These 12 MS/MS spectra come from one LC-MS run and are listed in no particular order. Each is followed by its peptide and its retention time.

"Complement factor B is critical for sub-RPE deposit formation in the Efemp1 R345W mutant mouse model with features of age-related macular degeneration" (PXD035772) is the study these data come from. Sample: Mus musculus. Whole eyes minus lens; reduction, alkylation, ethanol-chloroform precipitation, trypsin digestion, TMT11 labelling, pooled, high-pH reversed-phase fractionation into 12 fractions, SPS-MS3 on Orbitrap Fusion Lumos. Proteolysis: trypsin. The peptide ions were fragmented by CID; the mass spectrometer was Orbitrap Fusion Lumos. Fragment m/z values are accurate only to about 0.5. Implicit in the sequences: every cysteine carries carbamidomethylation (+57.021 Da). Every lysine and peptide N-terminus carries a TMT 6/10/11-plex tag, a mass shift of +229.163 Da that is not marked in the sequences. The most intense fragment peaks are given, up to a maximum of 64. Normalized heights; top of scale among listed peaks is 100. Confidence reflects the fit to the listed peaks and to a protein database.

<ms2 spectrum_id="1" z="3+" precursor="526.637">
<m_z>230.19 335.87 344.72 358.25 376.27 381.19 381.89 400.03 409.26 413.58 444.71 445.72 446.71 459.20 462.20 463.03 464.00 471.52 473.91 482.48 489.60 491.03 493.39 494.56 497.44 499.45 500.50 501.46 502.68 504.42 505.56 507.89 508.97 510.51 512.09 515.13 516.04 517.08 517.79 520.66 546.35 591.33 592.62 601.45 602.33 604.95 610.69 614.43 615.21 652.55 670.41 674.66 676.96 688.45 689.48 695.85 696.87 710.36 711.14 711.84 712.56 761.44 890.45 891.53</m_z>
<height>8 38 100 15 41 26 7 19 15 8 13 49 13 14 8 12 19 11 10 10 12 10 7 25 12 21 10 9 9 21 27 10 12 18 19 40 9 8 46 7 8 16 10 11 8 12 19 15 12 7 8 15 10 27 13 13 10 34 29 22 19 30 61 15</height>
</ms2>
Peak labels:
ion	m/z
y1	376.27
y2	504.42
y3	591.33
y4	688.45
y4^2+	344.72
y5^2+	409.26
b4	614.43
b5	761.44
b5^2+	381.19
b6	890.45
b6^2+	445.72
b7^2+	494.56
y1-18	358.25
y4-18	670.41
precursor-18^3+	520.66
y4 isotope	689.48
b6 isotope	891.53
Call: ISALM[+15.9949]EPSQK
Certainty: almost certain, 99%
Could also be: none in contention
Elution time: 102.8 minutes

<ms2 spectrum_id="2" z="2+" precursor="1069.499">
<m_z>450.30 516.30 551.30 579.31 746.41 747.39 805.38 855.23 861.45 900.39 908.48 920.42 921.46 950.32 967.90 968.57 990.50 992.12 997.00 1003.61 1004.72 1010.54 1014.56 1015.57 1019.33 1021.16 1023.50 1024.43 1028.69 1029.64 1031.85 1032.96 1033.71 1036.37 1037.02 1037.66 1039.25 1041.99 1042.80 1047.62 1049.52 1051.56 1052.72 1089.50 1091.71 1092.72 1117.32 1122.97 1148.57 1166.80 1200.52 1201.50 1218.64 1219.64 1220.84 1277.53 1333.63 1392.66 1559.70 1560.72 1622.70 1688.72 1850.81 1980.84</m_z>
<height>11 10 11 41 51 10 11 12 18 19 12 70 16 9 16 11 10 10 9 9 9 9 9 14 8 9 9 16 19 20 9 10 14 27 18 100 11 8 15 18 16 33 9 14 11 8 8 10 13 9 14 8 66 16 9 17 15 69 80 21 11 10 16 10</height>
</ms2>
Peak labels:
ion	m/z
y4	516.30
y6	746.41
y7	861.45
y8	990.50
y9	1089.50
y10	1218.64
y11	1333.63
y13	1559.70
y14	1688.72
b2	450.30
b3	579.31
b5	805.38
b6	920.42
b7	1049.52
b8	1148.57
b9	1277.53
b10	1392.66
b12	1622.70
b14	1850.81
a3	551.30
y6 isotope	747.39
b6 isotope	921.46
y10 isotope	1219.64
y13 isotope	1560.72
Call: GYEPEDEVEDTEVELR
Certainty: almost certain, 99%
Could also be: none in contention
Elution time: 128.4 minutes

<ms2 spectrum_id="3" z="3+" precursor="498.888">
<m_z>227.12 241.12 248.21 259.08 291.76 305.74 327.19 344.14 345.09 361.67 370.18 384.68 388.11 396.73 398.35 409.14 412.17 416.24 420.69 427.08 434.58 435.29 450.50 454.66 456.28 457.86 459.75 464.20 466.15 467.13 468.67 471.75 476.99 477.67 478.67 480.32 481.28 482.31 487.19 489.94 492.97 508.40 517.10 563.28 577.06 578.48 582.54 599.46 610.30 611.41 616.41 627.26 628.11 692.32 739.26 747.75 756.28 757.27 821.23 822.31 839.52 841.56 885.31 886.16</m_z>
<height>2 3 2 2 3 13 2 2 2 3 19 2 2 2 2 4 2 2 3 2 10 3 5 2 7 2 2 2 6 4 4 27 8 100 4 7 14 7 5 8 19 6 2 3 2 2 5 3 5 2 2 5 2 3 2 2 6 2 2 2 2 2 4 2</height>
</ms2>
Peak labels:
ion	m/z
y3	409.14
y4	480.32
y5	627.26
y6	756.28
y7	885.31
b1	344.14
b2	481.28
b3	610.30
b6^2+	508.40
b3^2+ or y5-17^2+	305.74
b4^2+ or y6-17^2+	370.18
precursor-18^3+	492.97
b3 isotope	611.41
y5 isotope	628.11
y6 isotope	757.27
y7 isotope	886.16
Call: NHEEEM[+15.9949]ASM[+15.9949]R
Certainty: almost certain, 99%
Could also be: none in contention
Elution time: 8.4 minutes

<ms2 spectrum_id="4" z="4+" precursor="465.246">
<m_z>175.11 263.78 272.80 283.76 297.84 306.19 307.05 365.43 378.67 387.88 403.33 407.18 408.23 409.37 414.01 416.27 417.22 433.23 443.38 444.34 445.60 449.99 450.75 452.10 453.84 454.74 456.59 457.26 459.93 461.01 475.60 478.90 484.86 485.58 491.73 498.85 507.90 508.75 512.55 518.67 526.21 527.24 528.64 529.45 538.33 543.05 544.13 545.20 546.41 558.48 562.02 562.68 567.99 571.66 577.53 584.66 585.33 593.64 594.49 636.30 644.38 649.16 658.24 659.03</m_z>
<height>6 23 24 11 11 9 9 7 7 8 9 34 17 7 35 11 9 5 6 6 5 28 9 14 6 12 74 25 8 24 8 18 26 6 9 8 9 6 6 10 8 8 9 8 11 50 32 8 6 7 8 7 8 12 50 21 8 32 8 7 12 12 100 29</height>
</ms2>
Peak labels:
ion	m/z
y1	175.11
y2	306.19
y3	407.18
y4^2+	272.80
y6^2+	387.88
y7^2+	452.10
b5^2+	414.01
b7^2+	543.05
b8^2+	593.64
b9^2+	658.24
y4-18	526.21
precursor-18^4+	461.01
Call: ILRVDEETEHTMR
Certainty: almost certain, 98%
Could also be: none in contention
Elution time: 74.3 minutes

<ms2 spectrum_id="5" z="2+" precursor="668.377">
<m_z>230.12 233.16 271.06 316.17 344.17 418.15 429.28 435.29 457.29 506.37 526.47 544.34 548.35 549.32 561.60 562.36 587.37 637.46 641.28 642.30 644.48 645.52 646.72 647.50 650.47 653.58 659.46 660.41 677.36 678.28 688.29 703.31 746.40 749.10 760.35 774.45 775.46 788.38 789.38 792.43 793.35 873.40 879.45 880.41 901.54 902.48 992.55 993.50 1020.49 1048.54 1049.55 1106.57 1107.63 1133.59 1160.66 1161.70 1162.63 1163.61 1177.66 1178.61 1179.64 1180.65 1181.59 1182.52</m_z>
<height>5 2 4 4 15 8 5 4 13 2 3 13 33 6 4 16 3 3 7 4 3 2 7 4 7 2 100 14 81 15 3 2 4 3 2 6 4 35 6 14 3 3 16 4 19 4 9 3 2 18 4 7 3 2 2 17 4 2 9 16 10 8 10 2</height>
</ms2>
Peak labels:
ion	m/z
y3	435.29
y4	548.35
y5	677.36
y6	792.43
y7	879.45
y8	992.55
b1	344.17
b2	457.29
b3	544.34
b5	788.38
b6	901.54
b7	1048.54
b8	1161.70
y3-17	418.15
y6-18	774.45
b4-18	641.28
a1	316.17
a2	429.28
precursor-18^2+	659.46
y4 isotope	549.32
y5 isotope	678.28
b5 isotope	789.38
y6 isotope	793.35
y7 isotope	880.41
b6 isotope	902.48
y8 isotope	993.50
b7 isotope	1049.55
b8 isotope	1162.63
Call: NLSDEIFLR
Certainty: almost certain, 99%
Could also be: none in contention
Elution time: 137.0 minutes

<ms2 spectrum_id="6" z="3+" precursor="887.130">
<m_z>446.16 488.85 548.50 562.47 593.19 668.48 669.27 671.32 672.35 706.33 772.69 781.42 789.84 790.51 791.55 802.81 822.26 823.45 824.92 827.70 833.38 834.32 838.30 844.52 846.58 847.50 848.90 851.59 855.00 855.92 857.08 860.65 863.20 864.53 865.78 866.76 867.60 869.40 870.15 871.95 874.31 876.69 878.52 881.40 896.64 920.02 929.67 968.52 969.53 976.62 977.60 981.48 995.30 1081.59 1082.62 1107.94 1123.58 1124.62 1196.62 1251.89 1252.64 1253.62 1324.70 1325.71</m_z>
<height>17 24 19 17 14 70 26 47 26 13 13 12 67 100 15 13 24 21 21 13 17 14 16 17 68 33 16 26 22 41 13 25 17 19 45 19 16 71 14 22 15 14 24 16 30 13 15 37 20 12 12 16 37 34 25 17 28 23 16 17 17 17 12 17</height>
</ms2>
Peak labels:
ion	m/z
y4	446.16
y6	671.32
y9	968.52
y10	1081.59
y11	1196.62
y12	1324.70
b4	976.62
b4^2+	488.85
b5	1123.58
b5^2+	562.47
b7^2+	668.48
b9^2+	789.84
b10^2+	846.58
b13^2+	995.30
y6 isotope	672.35
y9 isotope	969.53
y10 isotope	1082.62
b5 isotope	1124.62
Call: KMEEFPDQDISPLPQPSSR
Certainty: almost certain, 99%
Could also be: none in contention
Elution time: 142.7 minutes

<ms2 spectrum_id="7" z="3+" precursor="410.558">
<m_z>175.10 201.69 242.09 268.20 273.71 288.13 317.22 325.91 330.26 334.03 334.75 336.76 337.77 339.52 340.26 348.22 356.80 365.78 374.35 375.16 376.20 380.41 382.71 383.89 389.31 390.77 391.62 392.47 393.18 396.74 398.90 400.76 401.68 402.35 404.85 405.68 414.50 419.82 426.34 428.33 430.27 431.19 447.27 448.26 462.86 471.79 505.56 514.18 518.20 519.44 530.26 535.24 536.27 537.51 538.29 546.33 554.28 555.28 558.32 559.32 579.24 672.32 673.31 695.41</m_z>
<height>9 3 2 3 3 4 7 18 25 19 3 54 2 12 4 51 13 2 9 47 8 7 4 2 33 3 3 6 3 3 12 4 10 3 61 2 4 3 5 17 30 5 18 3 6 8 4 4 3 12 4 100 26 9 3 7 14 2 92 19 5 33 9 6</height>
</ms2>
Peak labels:
ion	m/z
y1	175.10
y2	288.13
y3	375.16
y4	535.24
y4^2+	268.20
y5	672.32
y5^2+	336.76
y6^2+	400.76
b1	317.22
b2	430.27
b3	558.32
b4	695.41
b4^2+	348.22
b5^2+	428.33
b6^2+	471.79
b7-18^2+	519.44
precursor-18^3+	404.85
y3 isotope	376.20
b2 isotope	431.19
y4 isotope	536.27
b3 isotope	559.32
y5 isotope	673.31
Call: SIQHCSIR
Certainty: almost certain, 99%
Could also be: none in contention
Elution time: 17.8 minutes

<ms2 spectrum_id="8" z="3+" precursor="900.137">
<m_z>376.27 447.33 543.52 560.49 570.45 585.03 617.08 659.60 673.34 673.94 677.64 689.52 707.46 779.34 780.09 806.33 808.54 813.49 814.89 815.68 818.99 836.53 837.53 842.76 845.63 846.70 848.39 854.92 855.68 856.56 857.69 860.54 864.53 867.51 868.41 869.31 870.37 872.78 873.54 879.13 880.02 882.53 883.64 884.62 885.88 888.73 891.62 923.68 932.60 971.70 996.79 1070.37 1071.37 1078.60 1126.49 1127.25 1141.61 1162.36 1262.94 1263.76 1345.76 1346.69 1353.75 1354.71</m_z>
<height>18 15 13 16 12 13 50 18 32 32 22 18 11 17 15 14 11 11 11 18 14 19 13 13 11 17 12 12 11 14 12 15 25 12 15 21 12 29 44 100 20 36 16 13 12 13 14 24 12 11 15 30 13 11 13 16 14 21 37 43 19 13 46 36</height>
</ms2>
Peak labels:
ion	m/z
y1	376.27
y2	447.33
y3	560.49
y4	689.52
y5	836.53
y6	923.68
y8	1141.61
y10	1353.75
y10^2+	677.64
y13^2+	864.53
b3	570.45
b4	707.46
b5	808.54
b6	971.70
b7^2+	543.52
b8^2+	617.08
b9	1345.76
b9^2+	673.34
b11^2+	779.34
b12^2+	814.89
b13^2+	888.73
b18^2+	1162.36
y15^2+ or b15-18^2+	996.79
b9 isotope	1346.69
y10 isotope	1354.71
Call: NIIHTYNM[+15.9949]LPDAM[+15.9949]SFELAK
Certainty: almost certain, 99%
Could also be: none in contention
Elution time: 175.2 minutes

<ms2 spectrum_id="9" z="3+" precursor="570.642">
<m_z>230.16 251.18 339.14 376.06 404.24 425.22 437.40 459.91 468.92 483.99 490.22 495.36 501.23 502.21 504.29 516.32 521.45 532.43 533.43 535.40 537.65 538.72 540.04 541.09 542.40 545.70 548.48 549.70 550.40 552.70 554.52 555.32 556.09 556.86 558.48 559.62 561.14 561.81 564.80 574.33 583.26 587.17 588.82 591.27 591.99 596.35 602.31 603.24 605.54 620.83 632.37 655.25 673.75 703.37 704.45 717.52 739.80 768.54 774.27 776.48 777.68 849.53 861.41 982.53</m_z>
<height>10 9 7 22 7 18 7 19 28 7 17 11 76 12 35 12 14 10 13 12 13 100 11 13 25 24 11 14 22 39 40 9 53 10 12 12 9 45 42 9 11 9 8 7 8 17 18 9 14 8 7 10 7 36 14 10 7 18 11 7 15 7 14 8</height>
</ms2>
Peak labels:
ion	m/z
y4	404.24
y5	501.23
y5^2+	251.18
y6	602.31
y7	703.37
y8	774.27
y9	861.41
y12^2+	561.14
b4^2+	339.14
b6	849.53
b7^2+	468.92
b8^2+	504.29
b9^2+	554.52
b10^2+	605.54
b13^2+	739.80
b14^2+	768.54
b7-18^2+	459.91
b8-18^2+	495.36
b2-18 or b6^2+	425.22
precursor-18^3+	564.80
y5 isotope	502.21
y6 isotope	603.24
Call: RGFSTASATTPTAGR
Certainty: almost certain, 99%
Could also be: none in contention
Elution time: 34.1 minutes

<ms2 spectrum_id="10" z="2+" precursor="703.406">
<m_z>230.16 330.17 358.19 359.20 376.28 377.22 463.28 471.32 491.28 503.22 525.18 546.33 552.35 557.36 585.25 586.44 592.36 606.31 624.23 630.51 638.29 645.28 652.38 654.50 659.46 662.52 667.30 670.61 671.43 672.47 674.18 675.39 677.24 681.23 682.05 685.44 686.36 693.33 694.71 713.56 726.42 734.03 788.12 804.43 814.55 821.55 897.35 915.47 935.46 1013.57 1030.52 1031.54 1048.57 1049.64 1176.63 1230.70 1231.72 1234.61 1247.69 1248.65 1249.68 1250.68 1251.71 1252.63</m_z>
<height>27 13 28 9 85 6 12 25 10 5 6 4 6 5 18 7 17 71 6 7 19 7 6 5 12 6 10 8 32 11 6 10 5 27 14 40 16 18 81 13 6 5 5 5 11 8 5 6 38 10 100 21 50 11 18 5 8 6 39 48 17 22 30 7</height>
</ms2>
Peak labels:
ion	m/z
y1	376.28
y2	491.28
y3	592.36
y4	693.33
y5	821.55
y6	935.46
y7	1048.57
b1	358.19
b2	471.32
b3	585.25
b5	814.55
b6	915.47
b7	1030.52
y4-18	675.39
y5-17	804.43
b6-18	897.35
b7-17	1013.57
a1	330.17
a3	557.36
precursor-18^2+	694.71
y1 isotope	377.22
b3 isotope	586.44
y7 isotope	1049.64
Call: QLNQTTDK
Certainty: almost certain, 99%
Could also be: none in contention
Elution time: 37.1 minutes

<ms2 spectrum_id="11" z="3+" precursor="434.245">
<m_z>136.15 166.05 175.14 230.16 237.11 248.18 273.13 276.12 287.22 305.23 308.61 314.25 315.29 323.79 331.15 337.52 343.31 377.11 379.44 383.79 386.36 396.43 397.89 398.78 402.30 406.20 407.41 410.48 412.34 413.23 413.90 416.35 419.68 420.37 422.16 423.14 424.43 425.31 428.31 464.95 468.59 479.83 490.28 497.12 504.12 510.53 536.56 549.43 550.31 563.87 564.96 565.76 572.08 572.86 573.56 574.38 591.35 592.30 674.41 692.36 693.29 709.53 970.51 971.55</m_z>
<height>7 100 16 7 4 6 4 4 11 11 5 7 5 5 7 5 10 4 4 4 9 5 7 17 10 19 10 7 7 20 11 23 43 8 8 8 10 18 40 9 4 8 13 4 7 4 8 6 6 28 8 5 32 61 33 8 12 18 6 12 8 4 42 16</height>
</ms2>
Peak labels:
ion	m/z
y1	175.14
y2	331.15
y2^2+	166.05
y4^2+	305.23
y6^2+	406.20
y7^2+	479.83
b1	343.31
b2	490.28
b3	591.35
b4	692.36
b6	970.51
b7^2+	563.87
y4-17	592.30
b4-18	674.41
b5-18^2+ or b5-17^2+	419.68
imm. Y	136.15
b6 isotope	971.55
Call: LFTTYDRR
Certainty: highly likely, 95%
Could also be: none in contention
Elution time: 77.4 minutes

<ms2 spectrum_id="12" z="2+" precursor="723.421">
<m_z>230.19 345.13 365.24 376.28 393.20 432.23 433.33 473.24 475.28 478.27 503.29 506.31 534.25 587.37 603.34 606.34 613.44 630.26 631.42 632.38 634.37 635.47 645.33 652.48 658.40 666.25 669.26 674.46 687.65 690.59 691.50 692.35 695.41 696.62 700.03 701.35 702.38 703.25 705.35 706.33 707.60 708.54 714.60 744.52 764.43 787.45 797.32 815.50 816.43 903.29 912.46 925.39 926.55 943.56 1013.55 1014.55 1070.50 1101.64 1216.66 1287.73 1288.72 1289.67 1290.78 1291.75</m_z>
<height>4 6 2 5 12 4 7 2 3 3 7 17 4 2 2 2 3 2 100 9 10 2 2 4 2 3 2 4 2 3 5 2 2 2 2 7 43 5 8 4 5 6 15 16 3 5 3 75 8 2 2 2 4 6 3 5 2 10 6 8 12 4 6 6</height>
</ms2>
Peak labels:
ion	m/z
y1	376.28
y2	433.33
y3	534.25
y4	631.42
y5	744.52
y6	815.50
y7	943.56
y8	1014.55
y9	1101.64
b1	345.13
b2	432.23
b3	503.29
b5	702.38
b7	912.46
b8	1013.55
b9	1070.50
y7-17	926.55
a3	475.28
a4	603.34
a5	674.46
a6	787.45
precursor-18^2+	714.60
y4 isotope	632.38
b5 isotope	703.25
y6 isotope	816.43
Call: DSAQALPTGK
Certainty: almost certain, 99%
Could also be: none in contention
Elution time: 67.2 minutes